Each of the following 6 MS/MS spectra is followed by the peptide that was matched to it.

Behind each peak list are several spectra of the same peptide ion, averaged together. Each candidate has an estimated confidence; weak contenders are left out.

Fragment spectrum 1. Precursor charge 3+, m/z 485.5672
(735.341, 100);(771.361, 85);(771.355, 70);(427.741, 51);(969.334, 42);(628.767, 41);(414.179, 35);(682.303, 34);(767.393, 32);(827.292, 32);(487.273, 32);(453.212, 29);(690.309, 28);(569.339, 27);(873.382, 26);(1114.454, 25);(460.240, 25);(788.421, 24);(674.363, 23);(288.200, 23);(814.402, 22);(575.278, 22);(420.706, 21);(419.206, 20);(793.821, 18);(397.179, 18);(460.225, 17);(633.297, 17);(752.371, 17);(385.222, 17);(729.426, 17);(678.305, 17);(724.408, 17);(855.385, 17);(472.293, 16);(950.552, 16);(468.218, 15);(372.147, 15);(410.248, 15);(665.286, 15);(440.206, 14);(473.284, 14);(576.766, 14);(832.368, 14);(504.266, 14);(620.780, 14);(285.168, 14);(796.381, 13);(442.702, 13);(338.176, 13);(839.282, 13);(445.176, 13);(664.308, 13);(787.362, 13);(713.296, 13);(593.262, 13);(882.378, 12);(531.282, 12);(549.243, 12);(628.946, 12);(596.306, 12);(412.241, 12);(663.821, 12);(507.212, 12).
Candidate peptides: {"VVAATGEHDGDDLR": "99%"}
PTMs: none
Formula: C59H95N19O24
Fragment matches: {"y2": 288.20, "y3-H2O": 385.22, "y7 2+": 414.18, "b10-H2O 2+": 460.23, "y9 2+": 507.21, "y10-NH3 2+": 549.24, "y5": 575.28, "y11 2+": 593.26, "y12 2+": 628.77, "y13 2+": 678.31, "y6": 690.31, "y10": 1114.45}

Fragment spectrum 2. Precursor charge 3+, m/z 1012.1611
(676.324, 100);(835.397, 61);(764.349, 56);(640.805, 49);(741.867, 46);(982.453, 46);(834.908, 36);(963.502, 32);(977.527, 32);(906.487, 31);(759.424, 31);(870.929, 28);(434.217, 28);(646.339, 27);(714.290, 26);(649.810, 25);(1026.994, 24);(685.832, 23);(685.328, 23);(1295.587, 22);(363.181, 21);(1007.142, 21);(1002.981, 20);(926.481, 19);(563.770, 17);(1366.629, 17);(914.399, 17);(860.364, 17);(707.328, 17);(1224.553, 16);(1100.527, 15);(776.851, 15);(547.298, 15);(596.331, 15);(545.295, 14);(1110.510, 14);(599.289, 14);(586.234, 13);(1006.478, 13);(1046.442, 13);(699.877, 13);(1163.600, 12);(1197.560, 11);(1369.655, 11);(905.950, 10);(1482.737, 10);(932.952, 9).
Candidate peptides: {"VPTGAGLGGGSSNAATALWAANQFAGC[+57.0215]IASEK": "90%"}
PTMs: carbamidomethylation on C27
Formula: C130H204N38O44S
Fragment matches: {"y3": 363.18, "y4": 434.22, "y5": 547.30, "b7": 596.33, "y6": 707.33, "y7": 764.35, "y14 2+": 776.85, "y8": 835.40, "y9": 982.45, "p-NH3 3+": 1006.48, "y10": 1110.51, "b15": 1197.56, "y11": 1224.55, "y12": 1295.59, "y13": 1366.63, "b17": 1369.66, "b18": 1482.74}

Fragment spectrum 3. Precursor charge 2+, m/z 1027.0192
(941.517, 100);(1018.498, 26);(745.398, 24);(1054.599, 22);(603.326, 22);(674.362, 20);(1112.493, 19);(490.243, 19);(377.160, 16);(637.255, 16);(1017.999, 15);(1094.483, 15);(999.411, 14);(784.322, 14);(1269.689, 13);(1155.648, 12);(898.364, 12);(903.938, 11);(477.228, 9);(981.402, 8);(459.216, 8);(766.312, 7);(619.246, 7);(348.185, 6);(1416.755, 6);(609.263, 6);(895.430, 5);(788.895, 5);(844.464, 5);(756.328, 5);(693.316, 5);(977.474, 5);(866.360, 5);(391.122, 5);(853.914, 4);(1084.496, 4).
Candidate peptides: {"VFTEC[+57.0215]FNTLPVAALIDDK": "99%"}
PTMs: carbamidomethylation on C5
Formula: C93H145N21O29S
Fragment matches: {"b3": 348.19, "y3": 377.16, "internal-TEC[+57.0215]": 391.12, "b4-H2O": 459.22, "b4": 477.23, "y4": 490.24, "y5": 603.33, "a5": 609.26, "b5-H2O": 619.25, "b5": 637.26, "y6": 674.36, "y7": 745.40, "a6": 756.33, "b6-H2O": 766.31, "b6": 784.32, "y14 2+": 788.90, "y8": 844.46, "y16-NH3 2+": 895.43, "b7": 898.36, "y16 2+": 903.94, "y9": 941.52, "y17 2+": 977.47, "b8-H2O": 981.40, "b8": 999.41, "p-H2O 2+": 1018.00, "p-NH3 2+": 1018.50, "y10": 1054.60, "a9": 1084.50, "b9-H2O": 1094.48, "b9": 1112.49, "y11": 1155.65, "y12": 1269.69, "y13": 1416.76}

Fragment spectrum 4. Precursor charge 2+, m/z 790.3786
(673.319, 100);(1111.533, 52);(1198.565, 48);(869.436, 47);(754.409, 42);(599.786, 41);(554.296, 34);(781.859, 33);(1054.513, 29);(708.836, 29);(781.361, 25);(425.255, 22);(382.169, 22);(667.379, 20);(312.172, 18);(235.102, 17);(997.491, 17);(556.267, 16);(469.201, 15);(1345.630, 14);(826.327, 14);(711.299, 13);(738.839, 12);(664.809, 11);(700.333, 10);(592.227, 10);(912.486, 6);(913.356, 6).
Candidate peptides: {"YAFSGGQDSIELHR": "99%"}
PTMs: none
Formula: C69H102N20O23
Fragment matches: {"b2": 235.10, "y2": 312.17, "b3": 382.17, "y3": 425.26, "b4": 469.20, "y4": 554.30, "y10 2+": 556.27, "y11 2+": 599.79, "y12-NH3 2+": 664.81, "y5": 667.38, "y12 2+": 673.32, "y13 2+": 708.84, "b7": 711.30, "y6": 754.41, "p-H2O 2+": 781.36, "p-NH3 2+": 781.86, "b8": 826.33, "y7": 869.44, "b9": 913.36, "y8": 997.49, "y9": 1054.51, "y10": 1111.53, "y11": 1198.57, "y12": 1345.63}

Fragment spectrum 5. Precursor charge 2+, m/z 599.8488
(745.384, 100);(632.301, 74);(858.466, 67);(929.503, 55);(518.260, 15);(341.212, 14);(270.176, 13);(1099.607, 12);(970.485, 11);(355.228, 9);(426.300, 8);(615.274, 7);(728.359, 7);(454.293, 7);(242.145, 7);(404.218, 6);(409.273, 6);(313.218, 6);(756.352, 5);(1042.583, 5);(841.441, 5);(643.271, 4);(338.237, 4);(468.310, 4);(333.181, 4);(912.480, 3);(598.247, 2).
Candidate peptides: {"VGLALLNNASAR": "99%"}
PTMs: none
Formula: C51H91N17O16
Fragment matches: {"internal-GLA": 242.15, "b3": 270.18, "a4": 313.22, "y3": 333.18, "b4": 341.21, "internal-GLAL": 355.23, "y4": 404.22, "a5": 426.30, "b5": 454.29, "y5": 518.26, "y6-NH3": 615.27, "y6": 632.30, "y7-NH3": 728.36, "y7": 745.38, "y8-NH3": 841.44, "y8": 858.47, "y9-NH3": 912.48, "y9": 929.50, "y10": 1042.58, "y11": 1099.61}

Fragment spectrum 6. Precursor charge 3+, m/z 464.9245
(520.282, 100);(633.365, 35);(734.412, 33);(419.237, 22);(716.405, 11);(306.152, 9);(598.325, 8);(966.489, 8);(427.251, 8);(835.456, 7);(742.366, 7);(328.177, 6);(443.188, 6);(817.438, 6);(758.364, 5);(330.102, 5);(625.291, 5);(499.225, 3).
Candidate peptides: {"VVLDMTTLTIMR": "99%"}
PTMs: none
Formula: C60H109N15O18S2
Fragment matches: {"y2": 306.15, "internal-VLD": 328.18, "y3": 419.24, "b4": 427.25, "y4": 520.28, "y5": 633.37, "y6-H2O": 716.41, "y6": 734.41, "b7-H2O": 742.37, "y7": 835.46, "y8": 966.49}

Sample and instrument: organism=Zea mays. MS/MS fragmentation: CID.